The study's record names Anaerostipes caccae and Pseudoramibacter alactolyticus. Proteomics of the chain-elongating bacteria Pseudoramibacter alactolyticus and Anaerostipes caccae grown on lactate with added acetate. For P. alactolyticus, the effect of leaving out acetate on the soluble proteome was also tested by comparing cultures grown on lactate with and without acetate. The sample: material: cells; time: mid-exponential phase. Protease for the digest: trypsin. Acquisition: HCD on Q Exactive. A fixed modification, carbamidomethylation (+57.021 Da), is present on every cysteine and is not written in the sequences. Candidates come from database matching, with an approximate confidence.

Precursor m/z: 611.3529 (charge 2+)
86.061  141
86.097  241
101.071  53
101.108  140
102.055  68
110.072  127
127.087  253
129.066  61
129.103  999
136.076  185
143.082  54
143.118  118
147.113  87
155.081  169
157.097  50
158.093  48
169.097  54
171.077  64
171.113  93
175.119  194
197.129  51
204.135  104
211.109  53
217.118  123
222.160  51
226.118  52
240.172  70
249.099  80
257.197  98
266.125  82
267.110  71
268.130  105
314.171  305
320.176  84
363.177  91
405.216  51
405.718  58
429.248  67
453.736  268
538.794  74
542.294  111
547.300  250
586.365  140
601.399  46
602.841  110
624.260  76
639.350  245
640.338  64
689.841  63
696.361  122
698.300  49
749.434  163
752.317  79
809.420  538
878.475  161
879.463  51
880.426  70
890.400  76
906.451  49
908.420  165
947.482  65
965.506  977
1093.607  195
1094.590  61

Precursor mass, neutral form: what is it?
It comes to 1220.691 Da, via (m/z − 1.00728) × 2.

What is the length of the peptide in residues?
Residue count: 10.

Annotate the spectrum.
86.097 [imm L/I], 101.071 [imm Q], 101.108 [a_1], 102.055 [imm E], 136.076 [imm Y], 158.093 [y_1-NH3], 175.119 [y_1], 240.172 [b_2-NH3], 257.197 [b_2], 538.794 [y_9-NH3++], 547.300 [y_9++], 586.365 [y_5], 602.841 [prec-NH3++], 749.434 [y_6], 878.475 [y_7], 947.482 [y_8-H2O], 965.506 [y_8], 1093.607 [y_9]

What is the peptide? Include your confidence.
KKSEYGLQLR
Confidence: firm, 99%

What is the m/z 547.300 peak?
The peak at m/z 547.300 is y_9++: the last 9 residues (KSEYGLQLR), charge 2+.

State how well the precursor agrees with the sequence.
The theoretical value, m/z 611.3511, yields a relative error of +2.9 ppm.

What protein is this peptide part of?
Small ribosomal subunit protein uS4 (rpsD, B0MGW3, Anaerostipes caccae), residues 38 to 47.